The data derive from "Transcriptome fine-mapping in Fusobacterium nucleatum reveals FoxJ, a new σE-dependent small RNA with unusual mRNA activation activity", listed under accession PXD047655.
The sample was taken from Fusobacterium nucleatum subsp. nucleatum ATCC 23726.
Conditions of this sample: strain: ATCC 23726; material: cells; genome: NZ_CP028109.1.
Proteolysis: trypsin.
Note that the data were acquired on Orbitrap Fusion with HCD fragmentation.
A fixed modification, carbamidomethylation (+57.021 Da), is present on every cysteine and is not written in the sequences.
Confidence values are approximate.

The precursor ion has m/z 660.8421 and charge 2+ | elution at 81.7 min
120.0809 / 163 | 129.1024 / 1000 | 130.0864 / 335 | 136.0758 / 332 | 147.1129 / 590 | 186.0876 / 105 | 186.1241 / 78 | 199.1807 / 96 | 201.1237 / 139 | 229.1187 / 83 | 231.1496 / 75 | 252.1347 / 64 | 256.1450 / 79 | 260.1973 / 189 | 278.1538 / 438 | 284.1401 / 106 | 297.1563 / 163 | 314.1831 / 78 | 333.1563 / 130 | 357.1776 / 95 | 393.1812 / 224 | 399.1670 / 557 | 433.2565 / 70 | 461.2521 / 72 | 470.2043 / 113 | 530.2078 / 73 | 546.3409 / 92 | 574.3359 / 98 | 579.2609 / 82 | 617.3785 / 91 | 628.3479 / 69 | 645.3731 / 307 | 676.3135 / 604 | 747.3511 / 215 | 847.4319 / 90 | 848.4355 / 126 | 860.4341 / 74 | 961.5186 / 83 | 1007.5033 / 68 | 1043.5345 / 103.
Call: KGQFLAPWDMK
Chance of being right: 99%
Runners-up: n/a
Modified residues: none
Calculated mass: 1319.6696 Da
Error: +0.0 ppm
Intensity explained: 82%
Bond coverage: 9 of 10
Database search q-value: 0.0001
Residues the ladder does not order: K1-G2
Peak assignments: 120.0809 (imm F) | 129.1024 (y1-H2O) | 130.0864 (y1-NH3) | 147.1129 (y1) | 186.0876 (GQ internal) | 186.1241 (b2) | 256.1450 (PW-CO internal) | 278.1538 (y2) | 284.1401 (PW internal) | 297.1563 (b3-NH3) | 314.1831 (b3) | 333.1563 (GQF internal) | 393.1812 (y3) | 399.1670 (PWD internal) | 433.2565 (a4) | 461.2521 (b4) | 470.2043 (APWD internal) | 530.2078 (PWDM internal) | 546.3409 (a5) | 574.3359 (b5) | 579.2609 (y4) | 617.3785 (a6) | 628.3479 (b6-NH3) | 645.3731 (b6) | 676.3135 (y5) | 747.3511 (y6) | 860.4341 (y7) | 1007.5033 (y8) | 1043.5345 (b9)